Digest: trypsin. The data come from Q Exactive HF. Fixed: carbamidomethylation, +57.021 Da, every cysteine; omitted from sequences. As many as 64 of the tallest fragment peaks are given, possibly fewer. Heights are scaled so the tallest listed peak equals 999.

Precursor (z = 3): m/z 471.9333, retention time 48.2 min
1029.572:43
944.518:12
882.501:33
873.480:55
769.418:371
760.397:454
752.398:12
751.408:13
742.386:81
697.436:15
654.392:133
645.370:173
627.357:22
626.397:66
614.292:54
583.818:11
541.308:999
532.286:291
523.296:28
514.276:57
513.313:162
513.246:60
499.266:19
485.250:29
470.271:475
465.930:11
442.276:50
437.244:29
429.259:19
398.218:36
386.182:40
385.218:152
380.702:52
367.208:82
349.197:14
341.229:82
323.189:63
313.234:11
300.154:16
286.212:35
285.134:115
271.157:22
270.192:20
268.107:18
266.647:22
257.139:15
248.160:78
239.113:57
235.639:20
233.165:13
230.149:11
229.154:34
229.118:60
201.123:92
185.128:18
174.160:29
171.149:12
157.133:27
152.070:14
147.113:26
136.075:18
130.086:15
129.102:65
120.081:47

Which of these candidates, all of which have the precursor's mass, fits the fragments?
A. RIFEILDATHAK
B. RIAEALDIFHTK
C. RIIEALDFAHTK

B, namely RIAEALDIFHTK. Number of matched b and y ions: 3 for A, 23 for B and 6 for C.

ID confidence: secure
Peak annotations: 541.308 = b(5), 470.271 = b(4), 760.397 = y(6), 769.418 = b(7), 532.286 = y(4), 645.370 = y(5), 513.313 = a(5), 385.218 = y(3), 654.392 = b(6), 285.134 = internal-FH, 201.123 = internal-LD-CO, 341.229 = b(3), 367.208 = y(3)-H2O, 742.386 = y(6)-H2O, 248.160 = y(2), 626.397 = a(6), 129.102 = y(1)-H2O, 323.189 = y(5)^2+, 513.246 = internal-DIFH, 229.118 = internal-LD, 514.276 = y(4)-H2O, 239.113 = internal-HT, 873.480 = y(7), 380.702 = y(6)^2+, 442.276 = a(4), 120.081 = imm F, 1029.572 = b(9), 386.182 = internal-FHT, 398.218 = internal-IFH, 882.501 = b(8), 437.244 = y(7)^2+, 523.296 = b(5)-H2O, 157.133 = internal-IA-CO, 147.113 = y(1), 627.357 = y(5)-H2O, 266.647 = y(4)^2+, 271.157 = b(5)^2+, 270.192 = b(2), 235.639 = b(4)^2+, 499.266 = internal-IFHT, 185.128 = internal-IA, 300.154 = internal-ALD, 257.139 = internal-FH-CO, 130.086 = y(1)-NH3, 751.408 = b(7)-H2O, 752.398 = b(7)-NH3, 944.518 = y(8), 230.149 = y(2)-H2O, 583.818 = b(10)^2+, 313.234 = a(3), 465.930 = parent-H2O^3+